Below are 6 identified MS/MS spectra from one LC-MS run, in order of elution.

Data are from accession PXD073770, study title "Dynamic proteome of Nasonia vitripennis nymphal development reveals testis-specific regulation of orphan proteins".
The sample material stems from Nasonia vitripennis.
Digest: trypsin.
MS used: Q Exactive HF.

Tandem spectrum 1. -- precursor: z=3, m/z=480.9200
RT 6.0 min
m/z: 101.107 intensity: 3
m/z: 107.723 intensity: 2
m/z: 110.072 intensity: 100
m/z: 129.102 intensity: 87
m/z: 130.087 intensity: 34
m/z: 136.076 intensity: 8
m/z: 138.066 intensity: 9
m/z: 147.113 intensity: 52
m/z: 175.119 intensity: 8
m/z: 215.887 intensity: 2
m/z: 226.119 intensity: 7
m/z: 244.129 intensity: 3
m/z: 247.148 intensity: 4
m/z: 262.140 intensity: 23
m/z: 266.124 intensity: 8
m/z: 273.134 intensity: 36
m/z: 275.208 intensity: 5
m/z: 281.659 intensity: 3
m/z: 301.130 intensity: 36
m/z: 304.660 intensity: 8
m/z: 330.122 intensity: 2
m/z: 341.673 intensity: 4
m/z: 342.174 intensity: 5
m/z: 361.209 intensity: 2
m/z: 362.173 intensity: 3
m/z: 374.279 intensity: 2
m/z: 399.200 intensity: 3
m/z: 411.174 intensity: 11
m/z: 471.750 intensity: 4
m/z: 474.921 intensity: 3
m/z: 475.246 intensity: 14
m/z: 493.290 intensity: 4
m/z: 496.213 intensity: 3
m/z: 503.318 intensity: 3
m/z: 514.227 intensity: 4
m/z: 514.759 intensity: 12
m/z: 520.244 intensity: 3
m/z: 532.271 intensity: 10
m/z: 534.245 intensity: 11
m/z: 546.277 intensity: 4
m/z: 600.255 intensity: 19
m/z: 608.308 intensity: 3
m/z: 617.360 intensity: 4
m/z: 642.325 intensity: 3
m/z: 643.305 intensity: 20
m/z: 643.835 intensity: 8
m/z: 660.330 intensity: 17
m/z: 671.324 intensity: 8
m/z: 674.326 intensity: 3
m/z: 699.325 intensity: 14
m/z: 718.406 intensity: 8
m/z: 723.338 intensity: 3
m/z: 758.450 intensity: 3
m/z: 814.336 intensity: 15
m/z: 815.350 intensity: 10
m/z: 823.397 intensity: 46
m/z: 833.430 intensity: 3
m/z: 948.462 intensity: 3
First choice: HQKVDDTNEVKK
Confidence: 99%
PTMs: none
Precursor error: +0.9 ppm
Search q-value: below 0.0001
Protein: Apolipophorins (100120378, A0A7M7G5E8)
Residues: 2713-2724
Peak annotations: imm K (101.107) | imm H (110.072) | y1-H2O (129.102) | y1-NH3 (130.087) | y1 (147.113) | b4²⁺ (247.148) | b2 (266.124) | y2 (275.208) | b5²⁺ (304.660) | b6²⁺ (362.173) | y3 (374.279) | prec-H2O³⁺ (474.921) | prec-NH3³⁺ (475.246) | b4 (493.290) | y4 (503.318) | b9²⁺ (534.245) | b5 (608.308) | y5 (617.360) | y11-NH3²⁺ (643.835) | y6 (718.406) | b6 (723.338) | y7 (833.430) | y8 (948.462)
Probable second peptide in the scan: HYQGNVDK/2 at m/z 480.73, with y2 (262.140) | b2 (301.130) | y3 (361.209) | y5 (532.271) | b5 (600.255) | y6 (660.330) | b6 (699.325) | y7 (823.397)

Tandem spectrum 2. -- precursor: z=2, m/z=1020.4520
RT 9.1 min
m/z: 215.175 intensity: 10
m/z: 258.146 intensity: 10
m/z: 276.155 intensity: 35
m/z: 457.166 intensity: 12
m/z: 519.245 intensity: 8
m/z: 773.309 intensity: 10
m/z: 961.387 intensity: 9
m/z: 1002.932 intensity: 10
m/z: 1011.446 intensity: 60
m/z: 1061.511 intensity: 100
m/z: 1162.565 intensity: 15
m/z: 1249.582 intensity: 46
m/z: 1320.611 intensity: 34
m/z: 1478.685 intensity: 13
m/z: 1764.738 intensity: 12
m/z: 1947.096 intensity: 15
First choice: EGSNSSSAASTPTSEKQDEK
Confidence: 90%
PTMs: none
Precursor error: -1.6 ppm
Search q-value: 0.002
Peak annotations: y2-H2O (258.146) | y2 (276.155) | b5-H2O (457.166) | y4 (519.245) | b9-H2O (773.309) | b11-H2O (961.387) | prec-H2O²⁺ (1011.446) | y9 (1061.511) | y10 (1162.565) | y11 (1249.582) | y12 (1320.611) | y14 (1478.685) | b18 (1764.738)

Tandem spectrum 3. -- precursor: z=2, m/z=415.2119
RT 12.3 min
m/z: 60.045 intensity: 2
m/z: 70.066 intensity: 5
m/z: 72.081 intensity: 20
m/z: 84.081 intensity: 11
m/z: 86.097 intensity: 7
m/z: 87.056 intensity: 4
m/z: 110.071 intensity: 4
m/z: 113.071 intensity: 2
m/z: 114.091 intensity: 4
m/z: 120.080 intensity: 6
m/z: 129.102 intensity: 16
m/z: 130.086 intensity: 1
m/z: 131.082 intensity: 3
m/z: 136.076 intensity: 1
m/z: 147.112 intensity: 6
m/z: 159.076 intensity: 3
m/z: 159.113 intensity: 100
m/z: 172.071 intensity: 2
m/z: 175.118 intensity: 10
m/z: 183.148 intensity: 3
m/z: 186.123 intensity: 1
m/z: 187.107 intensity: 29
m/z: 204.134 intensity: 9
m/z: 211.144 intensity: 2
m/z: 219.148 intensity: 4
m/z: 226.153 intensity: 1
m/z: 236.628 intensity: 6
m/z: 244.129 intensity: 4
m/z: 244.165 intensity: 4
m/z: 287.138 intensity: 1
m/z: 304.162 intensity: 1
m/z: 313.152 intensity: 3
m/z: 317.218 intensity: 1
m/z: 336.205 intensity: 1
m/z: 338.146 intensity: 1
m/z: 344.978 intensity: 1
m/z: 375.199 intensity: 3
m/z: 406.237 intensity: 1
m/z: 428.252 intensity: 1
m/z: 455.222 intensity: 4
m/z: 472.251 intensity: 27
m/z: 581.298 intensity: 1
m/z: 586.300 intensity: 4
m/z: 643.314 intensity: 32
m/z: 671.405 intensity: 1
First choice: SVGNPAER
Confidence: 99%
PTMs: none
Precursor error: +0.3 ppm
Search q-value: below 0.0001
Protein: Sodium/potassium-transporting ATPase subunit beta-2 (100120574, A0A7M7G5J6)
Residues: 227-234
Peak annotations: a1 (60.045) | imm P (70.066) | imm V (72.081) | imm N (87.056) | a2 (159.113) | internal GN (172.071) | y1 (175.118) | b2 (187.107) | y4²⁺ (236.628) | b3 (244.129) | y2-NH3 (287.138) | y2 (304.162) | y6-H2O²⁺ (313.152) | y3 (375.199) | b5 (455.222) | y4 (472.251) | y5 (586.300) | y6 (643.314)

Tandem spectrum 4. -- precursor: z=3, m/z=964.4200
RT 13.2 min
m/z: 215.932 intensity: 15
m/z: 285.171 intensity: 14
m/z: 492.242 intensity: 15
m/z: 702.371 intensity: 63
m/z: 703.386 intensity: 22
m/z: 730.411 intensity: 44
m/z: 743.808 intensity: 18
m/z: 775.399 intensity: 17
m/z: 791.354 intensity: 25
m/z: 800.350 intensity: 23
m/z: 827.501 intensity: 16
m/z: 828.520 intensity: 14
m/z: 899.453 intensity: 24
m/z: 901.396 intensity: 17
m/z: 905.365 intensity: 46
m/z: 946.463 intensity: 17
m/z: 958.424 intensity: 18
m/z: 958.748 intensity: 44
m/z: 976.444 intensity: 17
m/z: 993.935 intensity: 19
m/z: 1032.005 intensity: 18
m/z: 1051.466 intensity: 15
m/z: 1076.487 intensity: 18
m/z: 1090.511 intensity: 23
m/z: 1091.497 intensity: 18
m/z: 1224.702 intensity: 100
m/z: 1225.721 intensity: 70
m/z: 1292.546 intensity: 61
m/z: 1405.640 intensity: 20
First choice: MDSNDKVDSHNDKISDNNAGNQSSGNK
Confidence: 90%
PTMs: none
Precursor error: -0.1 ppm
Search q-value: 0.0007
Peak annotations: y5 (492.242) | b13²⁺ (743.808) | y8 (791.354) | b14²⁺ (800.350) | b16²⁺ (901.396) | b8 (905.365) | b17²⁺ (958.424) | prec-NH3³⁺ (958.748) | y10 (976.444) | y19²⁺ (993.935) | y20²⁺ (1051.466) | y13 (1292.546) | y14 (1405.640)

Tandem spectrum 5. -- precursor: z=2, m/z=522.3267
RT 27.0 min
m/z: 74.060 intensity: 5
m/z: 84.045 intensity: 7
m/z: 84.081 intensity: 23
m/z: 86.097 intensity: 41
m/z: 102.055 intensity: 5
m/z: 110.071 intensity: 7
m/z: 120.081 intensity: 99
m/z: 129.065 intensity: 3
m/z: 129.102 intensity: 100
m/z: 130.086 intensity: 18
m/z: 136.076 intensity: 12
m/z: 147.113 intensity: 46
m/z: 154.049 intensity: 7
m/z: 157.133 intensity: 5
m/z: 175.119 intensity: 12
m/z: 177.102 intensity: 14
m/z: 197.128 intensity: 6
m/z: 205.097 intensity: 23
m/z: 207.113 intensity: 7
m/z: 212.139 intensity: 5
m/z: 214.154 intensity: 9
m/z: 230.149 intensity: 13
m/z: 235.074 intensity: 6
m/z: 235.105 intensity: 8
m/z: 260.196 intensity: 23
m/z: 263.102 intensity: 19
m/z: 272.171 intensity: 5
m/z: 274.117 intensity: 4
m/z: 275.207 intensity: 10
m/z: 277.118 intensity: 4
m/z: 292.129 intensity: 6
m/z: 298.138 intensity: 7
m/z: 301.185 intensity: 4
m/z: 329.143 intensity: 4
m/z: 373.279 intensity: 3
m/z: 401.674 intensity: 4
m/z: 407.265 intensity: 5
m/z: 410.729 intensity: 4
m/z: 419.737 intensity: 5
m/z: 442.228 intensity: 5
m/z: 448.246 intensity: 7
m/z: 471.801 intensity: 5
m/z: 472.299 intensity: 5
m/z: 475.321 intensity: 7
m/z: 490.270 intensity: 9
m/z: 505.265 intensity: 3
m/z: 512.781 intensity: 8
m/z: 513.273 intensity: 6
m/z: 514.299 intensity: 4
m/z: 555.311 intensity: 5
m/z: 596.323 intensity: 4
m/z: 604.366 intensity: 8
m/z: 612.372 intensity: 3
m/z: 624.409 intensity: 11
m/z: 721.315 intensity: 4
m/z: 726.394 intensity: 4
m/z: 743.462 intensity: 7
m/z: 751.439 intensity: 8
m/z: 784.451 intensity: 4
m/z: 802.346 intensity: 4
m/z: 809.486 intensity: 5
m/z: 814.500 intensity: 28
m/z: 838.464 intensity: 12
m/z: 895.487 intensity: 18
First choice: TKAEQLIIK
Confidence: 99%
PTMs: none
Precursor error: +0.2 ppm
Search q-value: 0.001
Protein: Proteasome activator complex subunit 3 (100118024, A0A7M7H2R9)
Residues: 22-30
Peak annotations: a1 (74.060) | imm E-H2O (84.045) | imm K-NH3 (84.081) | imm L/I (86.097) | imm E (102.055) | y1-H2O (129.102) | y1-NH3 (130.086) | y1 (147.113) | b2-H2O (212.139) | b2 (230.149) | y2 (260.196) | b3 (301.185) | internal AEQ (329.143) | y3 (373.279) | internal AEQL (442.228) | y8²⁺ (471.801) | y8²⁺ isotope (472.299) | y6 (743.462) | b7 (784.451) | y7 (814.500)
Probable second peptide in the scan: FGSFETVKK/2 at m/z 521.78, with b2 (205.097) | y2 (275.207) | b3 (292.129) | y4 (475.321) | y5 (604.366) | y7 (838.464) | y8 (895.487)

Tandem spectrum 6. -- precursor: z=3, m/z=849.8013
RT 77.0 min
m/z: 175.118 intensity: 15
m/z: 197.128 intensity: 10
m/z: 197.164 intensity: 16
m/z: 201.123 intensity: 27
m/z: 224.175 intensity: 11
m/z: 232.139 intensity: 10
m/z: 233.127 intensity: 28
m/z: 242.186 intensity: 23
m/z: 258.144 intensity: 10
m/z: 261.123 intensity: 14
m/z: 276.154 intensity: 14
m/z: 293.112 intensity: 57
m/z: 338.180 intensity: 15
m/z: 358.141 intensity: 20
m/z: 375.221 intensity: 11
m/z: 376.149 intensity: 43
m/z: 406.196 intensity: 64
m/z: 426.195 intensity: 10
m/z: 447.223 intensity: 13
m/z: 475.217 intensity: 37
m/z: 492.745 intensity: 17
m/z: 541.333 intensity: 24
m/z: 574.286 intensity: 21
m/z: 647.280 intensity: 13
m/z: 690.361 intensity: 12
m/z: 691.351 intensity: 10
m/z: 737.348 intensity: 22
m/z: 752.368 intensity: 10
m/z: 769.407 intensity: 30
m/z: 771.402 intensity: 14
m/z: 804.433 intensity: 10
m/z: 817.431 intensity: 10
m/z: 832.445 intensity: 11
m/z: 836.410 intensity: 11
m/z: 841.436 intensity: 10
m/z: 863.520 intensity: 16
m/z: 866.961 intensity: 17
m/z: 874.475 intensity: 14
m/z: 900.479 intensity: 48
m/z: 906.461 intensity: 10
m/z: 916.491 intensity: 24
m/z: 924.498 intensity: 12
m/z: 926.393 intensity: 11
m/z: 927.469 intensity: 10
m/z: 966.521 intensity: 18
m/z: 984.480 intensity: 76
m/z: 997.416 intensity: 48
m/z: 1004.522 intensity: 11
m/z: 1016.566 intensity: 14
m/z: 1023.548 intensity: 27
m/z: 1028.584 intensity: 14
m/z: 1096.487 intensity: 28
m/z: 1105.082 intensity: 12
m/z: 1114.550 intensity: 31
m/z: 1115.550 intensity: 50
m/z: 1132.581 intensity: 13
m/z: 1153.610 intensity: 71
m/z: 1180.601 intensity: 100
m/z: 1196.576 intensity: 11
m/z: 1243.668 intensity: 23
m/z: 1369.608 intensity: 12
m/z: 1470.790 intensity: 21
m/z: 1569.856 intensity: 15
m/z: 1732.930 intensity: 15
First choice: KIPYDVVYVNLSQKPEWLVEK
Confidence: 99%
PTMs: none
Precursor error: +1.4 ppm
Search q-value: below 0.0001
Protein: Uncharacterized protein (A0A7M7HIQ2)
Residues: 43-63
Peak annotations: b2-H2O (224.175) | b2 (242.186) | y2-H2O (258.144) | y2 (276.154) | y3 (375.221) | internal PYD (376.149) | internal PYDV (475.217) | internal PYDVV (574.286) | internal PYDVVY (737.348) | y19³⁺ (769.407) | y14²⁺ (866.961) | y7 (900.479) | y15²⁺ (916.491) | y17²⁺ (1023.548) | y8 (1028.584) | y18²⁺ (1105.082) | y19²⁺ (1153.610) | y10 (1243.668) | y12 (1470.790) | y13 (1569.856) | y14 (1732.930)